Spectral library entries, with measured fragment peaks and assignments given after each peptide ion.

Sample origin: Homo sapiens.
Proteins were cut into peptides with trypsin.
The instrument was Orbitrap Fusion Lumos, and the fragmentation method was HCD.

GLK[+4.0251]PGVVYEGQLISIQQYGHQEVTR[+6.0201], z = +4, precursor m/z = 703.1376
120.081 193
127.087 118 int PG-CO
129.103 184
133.128 525
136.076 999 immonium Y
143.118 189 a2+
155.082 411 int PG
171.077 201
173.129 353 int IS-CO
175.119 204
177.103 729
178.230 129
181.140 153 y1+
186.088 317 int GQ
195.077 122
199.181 171
201.124 334 int IS
242.151 145 int QL
254.150 310 int PGV
257.125 169 int QQ
265.119 130 int YE-CO
282.188 125 y2+
293.114 212 int YE
295.144 143
297.120 136
299.172 167 int GQL
340.166 541
353.219 280 int PGVV
368.162 144
381.256 157 y3+
383.194 216
510.300 185 y4+
529.299 366
553.774 159 y9-NH3++
556.377 212 b6+
608.794 127
617.308 334 y10-H2O++
617.802 524 y10-NH3++
622.330 200
626.313 202 y10++
638.358 301 y5+
645.328 196 int PGVVYE
655.446 396 b7+
682.857 212 y11++
707.367 119
717.412 151
726.373 736 y12++
775.419 250 y6+
782.915 420 y13++
818.511 149 b8+
832.440 790 y7+
839.457 178 y14++
873.442 165
875.476 230
958.512 178
995.503 751 y8+
1036.506 303
1073.539 242
1106.537 130 y9-NH3+
1123.561 543 y9+
1132.632 208 b11+
1234.597 146 y10-NH3+
1251.622 383 y10+
1451.735 243 y12+
Match confidence: confident, 99%

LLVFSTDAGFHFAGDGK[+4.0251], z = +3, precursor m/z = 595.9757
120.081 665 immonium F
129.103 301
136.076 586
143.118 116
147.113 163
171.077 129
175.119 235
178.228 114
178.238 208
181.098 162
183.150 316
185.165 140
195.113 106
199.108 225
199.181 999 a2+
201.124 159
208.160 196 y2+
211.145 311
215.140 108
219.150 326
227.103 271
227.176 773 b2+
235.108 140
261.087 184
268.166 106
288.120 115 int TDA
308.198 294
312.192 148
323.694 121
402.246 124
405.225 159
409.245 141
434.242 124
465.247 206
480.246 163
480.284 149
498.257 782
515.332 155
523.325 226
534.303 112
568.348 229
577.302 206
578.336 400
598.315 179 y6+
607.777 132
646.381 122
655.382 129
657.307 225 y13++
686.245 176
715.451 168
726.421 124
735.373 170 y7+
809.443 116
823.437 136
849.311 162
850.313 192
880.481 242
939.467 193 y9+
965.523 139
1010.509 135 y10+
1060.571 153
1125.526 113 y11+
1313.609 104 y13+
1314.614 110 y13+ M+1
Match confidence: confident, 99%

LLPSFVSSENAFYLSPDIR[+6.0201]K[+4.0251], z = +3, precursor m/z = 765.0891
120.081 779 immonium F
129.103 366
136.076 999 immonium Y
143.118 105
157.097 201 int PS-CO
167.082 200 int PS-H2O
175.119 181
178.230 263
178.240 113
183.149 116
185.093 331 int PS
199.181 695 a2+
200.140 141
201.124 102 int LS
227.176 160 b2+
228.135 107
235.108 126 int SF
240.099 101
249.160 140
258.109 124
270.109 99
283.144 126
294.224 332
314.151 343 int PSF-H2O
319.716 131 y5++
332.161 434 int PSF
363.232 112 y6++
382.173 219
383.194 260
403.235 180
425.338 191
426.344 873 y3+
431.230 235 int PSFV
460.213 184
489.195 125
506.302 108
518.263 117 int PSFVS
593.336 175
610.360 184 y10++
626.314 151
637.419 143
638.424 657 y5+
706.421 99
724.451 159
725.457 894 y6+
734.339 113
837.542 123
838.541 680 y7+
848.379 176
865.481 183
869.480 123
902.390 112
919.418 384
928.543 110
978.564 193
1000.605 99
1001.605 715 y8+
1066.487 141
1107.603 138
1148.673 367 y9+
1219.714 106 y10+
1235.668 154
1333.748 114 y11+
1636.869 130 y14+
Match confidence: confident, 99%

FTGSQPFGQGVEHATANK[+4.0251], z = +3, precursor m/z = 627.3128
120.081 237 immonium F
129.066 43
129.103 52
133.128 44 y1-H2O+
145.097 253
159.077 36
167.082 44
171.077 85
175.119 95
176.107 192
185.092 74
187.072 50
202.119 48
214.119 81
217.134 112
221.129 180 a2+
226.119 32
231.113 56 b2-H2O+
238.119 65
245.128 70
249.124 88 b2+
256.129 77
258.109 50
265.181 47 y2+
288.135 57 b3-H2O+
313.151 34 int SQP
313.187 57
315.203 44
336.218 32 y3+
342.196 38
356.157 33
361.183 32
370.209 110
387.200 50
402.198 32
425.216 59
430.208 34 int QPFG
437.267 50 y4+
441.210 50
441.246 99
442.243 101
458.273 81
459.221 116
508.304 46 y5+
544.312 42
554.295 41
558.292 54 y11++
572.306 66
586.336 55
645.363 60 y6+
666.366 43
680.354 121 y13++
680.855 158 y13++ M+1
683.385 999
736.379 37
773.392 243
796.470 108
852.410 37
853.491 472
930.497 88 y9+
943.498 127
1042.563 38
1115.576 78 y11+
1359.697 55 y13+
Match confidence: confident, 99%